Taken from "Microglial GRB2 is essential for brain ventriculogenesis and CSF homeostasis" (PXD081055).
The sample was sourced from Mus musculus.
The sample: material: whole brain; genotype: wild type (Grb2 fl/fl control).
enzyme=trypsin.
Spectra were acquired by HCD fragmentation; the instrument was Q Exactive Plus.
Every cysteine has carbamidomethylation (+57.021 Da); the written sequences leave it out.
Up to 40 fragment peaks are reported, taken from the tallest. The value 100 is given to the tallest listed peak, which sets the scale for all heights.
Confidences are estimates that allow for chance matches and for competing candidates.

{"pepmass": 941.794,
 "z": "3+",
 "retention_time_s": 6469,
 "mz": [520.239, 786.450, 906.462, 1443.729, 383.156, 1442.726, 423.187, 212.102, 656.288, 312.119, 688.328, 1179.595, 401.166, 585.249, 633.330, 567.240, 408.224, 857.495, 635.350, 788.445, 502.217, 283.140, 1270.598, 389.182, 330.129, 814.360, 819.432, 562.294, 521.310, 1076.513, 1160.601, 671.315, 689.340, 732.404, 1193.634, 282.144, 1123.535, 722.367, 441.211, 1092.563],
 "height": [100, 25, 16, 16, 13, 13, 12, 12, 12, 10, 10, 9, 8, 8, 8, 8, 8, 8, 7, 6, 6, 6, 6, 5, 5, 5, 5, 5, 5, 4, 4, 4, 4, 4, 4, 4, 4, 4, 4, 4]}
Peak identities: y10 at 906.462, y13 at 1179.595, y7 at 633.330, b13 at 1270.598, y9 at 819.432, y6 at 562.294, y8 at 732.404, y12 at 1092.563
Proposed sequence: MAMGVSALTHSPSSSSISSVSSVASSVGGR
Conf.: 90%
PTMs: none
Formula: C114H195N35O44S2
Calculated mass: 2822.3539 Da
Intensity explained: 14%
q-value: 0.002
Source protein: CAP-Gly domain-containing linker protein 2 (Clip2, Q9Z0H8)
Position in protein: 305-334